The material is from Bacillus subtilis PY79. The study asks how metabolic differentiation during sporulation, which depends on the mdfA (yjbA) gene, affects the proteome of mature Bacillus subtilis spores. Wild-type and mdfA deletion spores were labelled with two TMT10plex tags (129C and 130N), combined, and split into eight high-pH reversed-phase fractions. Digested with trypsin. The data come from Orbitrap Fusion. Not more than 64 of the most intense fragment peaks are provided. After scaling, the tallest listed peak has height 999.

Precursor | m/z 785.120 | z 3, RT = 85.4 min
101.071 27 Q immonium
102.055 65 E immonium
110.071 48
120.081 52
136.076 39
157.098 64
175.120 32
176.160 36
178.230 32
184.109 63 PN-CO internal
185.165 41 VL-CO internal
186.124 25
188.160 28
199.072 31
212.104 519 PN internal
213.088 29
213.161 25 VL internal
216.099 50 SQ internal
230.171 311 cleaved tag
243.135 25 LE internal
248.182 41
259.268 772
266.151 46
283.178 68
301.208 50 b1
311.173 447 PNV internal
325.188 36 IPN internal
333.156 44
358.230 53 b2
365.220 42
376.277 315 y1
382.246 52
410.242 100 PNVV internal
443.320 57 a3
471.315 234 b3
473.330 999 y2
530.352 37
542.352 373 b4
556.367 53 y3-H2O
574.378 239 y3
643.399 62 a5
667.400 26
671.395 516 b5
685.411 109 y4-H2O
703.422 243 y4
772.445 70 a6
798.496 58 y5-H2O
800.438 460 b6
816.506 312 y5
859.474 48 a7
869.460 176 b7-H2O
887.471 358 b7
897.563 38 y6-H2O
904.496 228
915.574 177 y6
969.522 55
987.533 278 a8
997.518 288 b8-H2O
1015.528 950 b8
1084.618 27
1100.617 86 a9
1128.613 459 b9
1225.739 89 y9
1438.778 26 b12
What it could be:
1. [+229.1629]-AGLAEESQIPNVVLETPK[+229.1629]: almost certain
Mods: a TMT 6/10/11-plex tag on the N-terminus and a TMT 6/10/11-plex tag on K18 | Matched intensity: 83% | Bond coverage: 15 of 17 | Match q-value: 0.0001 | Species: Bacillus subtilis | Observed mass: 2352.338 Da | Stretches of unproven order: P10-V12